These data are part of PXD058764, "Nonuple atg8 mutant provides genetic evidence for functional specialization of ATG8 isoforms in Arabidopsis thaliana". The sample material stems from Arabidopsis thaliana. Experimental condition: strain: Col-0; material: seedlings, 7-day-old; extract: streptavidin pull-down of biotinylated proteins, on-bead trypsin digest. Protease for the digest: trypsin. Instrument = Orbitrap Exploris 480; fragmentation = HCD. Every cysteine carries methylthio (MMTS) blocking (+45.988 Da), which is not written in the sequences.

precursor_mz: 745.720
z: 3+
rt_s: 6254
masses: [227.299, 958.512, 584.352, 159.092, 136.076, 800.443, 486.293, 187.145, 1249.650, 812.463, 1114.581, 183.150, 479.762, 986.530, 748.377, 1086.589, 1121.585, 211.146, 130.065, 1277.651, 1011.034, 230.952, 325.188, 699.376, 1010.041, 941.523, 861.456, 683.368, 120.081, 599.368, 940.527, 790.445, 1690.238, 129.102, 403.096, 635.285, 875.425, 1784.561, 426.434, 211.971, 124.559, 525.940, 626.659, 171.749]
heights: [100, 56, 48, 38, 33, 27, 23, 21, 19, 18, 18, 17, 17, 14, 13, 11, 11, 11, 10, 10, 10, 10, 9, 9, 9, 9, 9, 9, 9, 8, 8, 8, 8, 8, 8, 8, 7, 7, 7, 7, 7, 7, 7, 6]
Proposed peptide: FRVPVNSWQYPIICPIEK
Chance of being right: 0.99
Not ruled out: nothing close
Modified residues: only the fixed ones; Calculated mass: 2234.1380 Da; Matched intensity: 53%; Neutral mass: 2234.138 Da; Order taken from the database: F1-V5, N6-S7, P15-K18
What each peak is:
y4	486.293
y5	635.285
y6	748.377
y7	861.456
y8	958.512
y8^2	479.762
y9	1121.585
y10	1249.650
b5	599.368
b7	800.443
b8	986.530
b9	1114.581
b10	1277.651
b14^2	875.425
y1-18	129.102
a9	1086.589
PI-28 internal	183.150
PI internal	211.146
PIICPI internal	683.368
imm. F	120.081
imm. Y	136.076
imm. W	159.092